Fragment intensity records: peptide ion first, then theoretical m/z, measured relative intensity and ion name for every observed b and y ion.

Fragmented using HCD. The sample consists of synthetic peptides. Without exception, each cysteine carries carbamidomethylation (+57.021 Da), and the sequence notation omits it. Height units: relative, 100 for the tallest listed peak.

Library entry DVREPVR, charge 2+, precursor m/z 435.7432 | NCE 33
175.119|32 (y1);
215.103|4 (b2);
250.627|1 (b4^2);
274.187|1 (y2);
299.153|1 (b5^2);
328.696|4 (y5^2);
371.204|2 (b3);
371.240|12 (y3);
378.230|100 (y6^2);
500.283|7 (y4);
597.299|2 (b5);
696.367|6 (b6)

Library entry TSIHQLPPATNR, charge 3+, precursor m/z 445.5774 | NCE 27
175.119|2 (y1);
189.087|3 (b2);
279.653|11 (y5^2);
284.148|4 (b5^2);
289.162|1 (y2);
328.180|54 (y6^2);
340.690|5 (b6^2);
389.216|10 (b7^2);
390.210|9 (y3);
439.230|6 (b4);
461.247|17 (y4);
517.281|3 (y9^2);
558.299|100 (y5);
567.289|21 (b5);
573.823|1 (y10^2);
617.339|3 (y11^2);
655.352|28 (y6);
680.373|39 (b6);
768.436|1 (y7);
777.425|1 (b7);
896.495|2 (y8)

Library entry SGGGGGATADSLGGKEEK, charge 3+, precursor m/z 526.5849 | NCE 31
145.061|49 (b2);
147.113|8 (y1);
202.082|19 (b3);
259.104|8 (b4);
276.155|11 (y2);
316.125|3 (b5);
324.172|3 (y6^2);
380.714|3 (y7^2);
405.198|4 (y3);
424.230|6 (y8^2);
444.184|2 (b7);
481.743|8 (y9^2);
517.262|17 (y10^2);
533.293|1 (y4);
545.231|2 (b8);
567.786|44 (y11^2);
590.314|5 (y5);
603.304|21 (y12^2);
616.269|2 (b9);
631.815|37 (y13^2);
647.336|33 (y6);
660.326|52 (y14^2);
688.836|47 (y15^2);
717.347|100 (y16^2);
731.295|3 (b10);
745.858|47 (y17^2);
760.420|8 (y7);
818.328|2 (b11);
847.452|15 (y8);
962.479|17 (y9);
1033.516|12 (y10);
1134.564|8 (y11)

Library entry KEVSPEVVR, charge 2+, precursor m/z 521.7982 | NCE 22
175.119|8 (y1);
258.145|11 (b2);
274.187|3 (y2);
300.179|3 (y5^2);
357.213|20 (b3);
373.256|6 (y3);
444.245|13 (b4);
457.751|2 (y8^2);
502.298|2 (y4);
599.351|30 (y5);
670.341|4 (b6);
686.383|39 (y6);
769.409|2 (b7);
785.452|78 (y7);
868.477|6 (b8);
914.494|100 (y8)

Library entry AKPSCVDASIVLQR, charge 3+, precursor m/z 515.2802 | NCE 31
175.119|9 (y1);
200.139|12 (b2);
208.634|2 (y3^2);
258.169|5 (y4^2);
303.178|18 (y2);
314.711|2 (y5^2);
379.679|1 (b7^2);
384.224|1 (b4);
415.197|1 (b8^2);
416.262|54 (y3);
458.713|1 (b9^2);
515.330|100 (y4);
544.255|3 (b5);
628.414|22 (y5);
643.323|3 (b6);
672.851|5 (y12^2);
715.446|19 (y6);
758.350|8 (b7);
786.483|8 (y7);
829.387|7 (b8);
901.510|9 (y8);
916.419|18 (b9);
1000.579|1 (y9);
1029.503|8 (b10);
1128.572|2 (b11);
1160.609|1 (y10);
1247.641|1 (y11)

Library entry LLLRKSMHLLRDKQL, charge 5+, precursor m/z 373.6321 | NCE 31
132.102|77 (y1);
227.175|30 (b2);
260.160|11 (y2);
443.279|10 (y7^2);
490.297|29 (b8^2);
503.282|61 (y4);
508.965|45 (y12^3);
511.809|24 (y8^2);
546.659|100 (y13^3);
659.383|21 (y5);
772.468|25 (y6)

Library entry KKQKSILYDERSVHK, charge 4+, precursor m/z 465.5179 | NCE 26
129.102|25 (b2^2);
147.113|10 (y1);
257.179|7 (b4^2);
284.172|1 (y2);
300.695|3 (b5^2);
313.690|2 (y5^2);
357.237|9 (b6^2);
378.212|100 (y6^2);
382.868|1 (y9^3);
385.256|2 (b3);
413.779|9 (b7^2);
420.563|1 (y10^3);
435.725|2 (y7^2);
449.574|1 (y11^3);
463.933|1 (b11^3);
495.311|2 (b8^2);
513.351|5 (b4);
517.257|14 (y8^2);
525.967|1 (b13^3);
534.958|1 (y13^3);
552.824|56 (b9^2);
571.653|13 (b14^3);
573.799|21 (y9^2);
577.656|34 (y14^3);
600.383|1 (b5);
630.341|6 (y10^2);
673.857|6 (y11^2);
713.467|1 (b6);
737.904|1 (y12^2);
738.912|1 (b12^2);
788.446|5 (b13^2);
801.934|1 (y13^2)

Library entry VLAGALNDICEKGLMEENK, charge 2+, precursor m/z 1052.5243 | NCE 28
147.113|6 (y1);
213.160|31 (b2);
261.156|49 (y2);
341.218|14 (b4);
390.198|28 (y3);
412.255|56 (b5);
519.241|34 (y4);
525.340|26 (b6);
650.281|45 (y5);
754.409|28 (b8);
790.358|11 (y13^2);
820.387|56 (y7);
846.900|29 (y14^2);
882.419|10 (y15^2);
910.930|46 (y16^2);
946.448|100 (y17^2);
948.482|36 (y8);
1002.990|23 (y18^2);
1077.525|12 (y9);
1237.555|50 (y10);
1350.639|30 (y11);
1465.666|14 (y12);
1579.709|13 (y13)

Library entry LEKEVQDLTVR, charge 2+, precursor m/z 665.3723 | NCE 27
175.119|8 (y1);
243.134|11 (b2);
274.187|1 (y2);
371.229|5 (b3);
375.235|6 (y3);
488.319|15 (y4);
500.271|19 (b4);
544.309|100 (y9^2);
599.340|10 (b5);
603.346|13 (y5);
608.830|19 (y10^2);
727.398|4 (b6);
731.405|35 (y6);
830.473|39 (y7);
842.425|6 (b7);
955.509|2 (b8);
959.516|51 (y8);
1087.611|18 (y9)

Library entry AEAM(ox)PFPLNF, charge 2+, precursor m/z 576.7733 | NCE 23
166.086|100 (y1);
272.124|8 (b3);
280.129|34 (y2);
419.159|33 (b4);
490.266|47 (y4);
663.281|48 (b6);
734.387|24 (y6);
873.417|51 (b8);
987.460|33 (b9)

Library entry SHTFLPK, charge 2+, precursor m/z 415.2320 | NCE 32
147.113|19 (y1);
225.098|73 (b2);
244.166|100 (y2);
326.146|20 (b3);
357.250|8 (y3);
371.716|12 (y6^2);
473.214|20 (b4);
504.318|4 (y4);
586.298|14 (b5);
605.366|18 (y5);
683.351|1 (b6);
742.425|1 (y6)

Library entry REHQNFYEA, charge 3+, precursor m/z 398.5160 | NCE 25
219.098|1 (y2);
276.138|4 (b4^2);
286.151|1 (b2);
333.159|74 (b5^2);
406.694|100 (b6^2);
423.210|7 (b3);
488.225|14 (b7^2);
551.268|5 (b4);
552.747|9 (b8^2);
665.311|13 (b5);
812.380|22 (b6);
975.443|4 (b7)

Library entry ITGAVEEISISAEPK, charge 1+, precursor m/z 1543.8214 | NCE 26
531.277|90 (y5);
700.351|70 (b7);
731.393|84 (y7);
813.435|74 (b8);
900.467|46 (b9);
1300.663|100 (b13)